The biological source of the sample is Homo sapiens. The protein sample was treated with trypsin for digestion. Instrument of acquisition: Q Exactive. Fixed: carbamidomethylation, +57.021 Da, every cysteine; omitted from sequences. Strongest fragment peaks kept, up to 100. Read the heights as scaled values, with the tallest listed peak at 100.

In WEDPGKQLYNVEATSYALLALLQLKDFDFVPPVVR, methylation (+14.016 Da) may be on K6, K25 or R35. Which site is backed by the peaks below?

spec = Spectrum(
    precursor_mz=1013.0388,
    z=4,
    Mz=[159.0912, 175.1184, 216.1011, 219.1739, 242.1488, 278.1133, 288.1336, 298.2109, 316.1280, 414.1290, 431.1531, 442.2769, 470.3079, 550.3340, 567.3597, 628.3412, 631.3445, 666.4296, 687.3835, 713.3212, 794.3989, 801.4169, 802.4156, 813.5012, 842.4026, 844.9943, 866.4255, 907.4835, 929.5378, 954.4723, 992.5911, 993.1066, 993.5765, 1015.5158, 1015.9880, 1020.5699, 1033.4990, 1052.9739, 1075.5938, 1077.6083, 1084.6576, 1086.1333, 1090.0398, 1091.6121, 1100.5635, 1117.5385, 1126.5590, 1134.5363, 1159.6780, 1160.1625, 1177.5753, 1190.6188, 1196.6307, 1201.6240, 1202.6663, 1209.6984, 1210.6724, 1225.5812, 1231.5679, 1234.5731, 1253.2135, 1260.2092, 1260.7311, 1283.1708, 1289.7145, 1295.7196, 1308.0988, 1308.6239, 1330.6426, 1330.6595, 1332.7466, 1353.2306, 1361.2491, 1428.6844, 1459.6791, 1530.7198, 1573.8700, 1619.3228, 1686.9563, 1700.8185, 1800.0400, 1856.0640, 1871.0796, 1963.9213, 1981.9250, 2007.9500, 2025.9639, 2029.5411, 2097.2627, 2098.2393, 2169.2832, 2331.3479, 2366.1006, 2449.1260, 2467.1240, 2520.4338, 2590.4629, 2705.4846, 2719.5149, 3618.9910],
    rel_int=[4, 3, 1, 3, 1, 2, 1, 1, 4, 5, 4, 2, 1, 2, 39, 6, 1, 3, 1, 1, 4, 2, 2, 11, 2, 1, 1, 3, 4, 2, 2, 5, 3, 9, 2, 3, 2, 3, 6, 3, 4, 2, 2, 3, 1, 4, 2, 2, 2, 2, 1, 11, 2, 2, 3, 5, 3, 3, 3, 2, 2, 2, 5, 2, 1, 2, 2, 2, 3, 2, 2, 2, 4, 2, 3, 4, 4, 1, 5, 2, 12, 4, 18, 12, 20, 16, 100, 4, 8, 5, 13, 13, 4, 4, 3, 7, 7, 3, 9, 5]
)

The fragment evidence, y5+ at 567.3597, y7+ at 813.5012 and y10+ at 1190.6188, agrees with K25 but not with R35. Judged by y15+ at 1800.0400, y16+ at 1871.0796 and y20+ at 2331.3479, the fit is to K25 and not to K6. The site is K25: WEDPGKQLYNVEATSYALLALLQLK(me)DFDFVPPVVR.

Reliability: 0.90
Annotated peaks:
imm(W)	159.0912
y1+	175.1184
int. QL	242.1488
int. YN	278.1133
a2+	288.1336
int. ALL	298.2109
b2+	316.1280
b3+	431.1531
y4+	470.3079
y5-NH3+	550.3340
y5+	567.3597
y6+	666.4296
int. PGKQLY	687.3835
b6+	713.3212
y7+	813.5012
b8+	954.4723
y17++	992.5911
b18++	1033.4990
y9+	1075.5938
y19++	1084.6576
b19++	1090.0398
b9+	1117.5385
y10+	1190.6188
y21++	1209.6984
b10+	1231.5679
y22++	1260.2092
y23++	1295.7196
b11+	1330.6426
y11+	1332.7466
b12+	1459.6791
b13+	1530.7198
y13+	1573.8700
y14+	1686.9563
b15-H2O+	1700.8185
y15+	1800.0400
y16+	1871.0796
y18+	2097.2627
y20+	2331.3479
y23+	2590.4629
y24+	2719.5149
y32+	3618.9910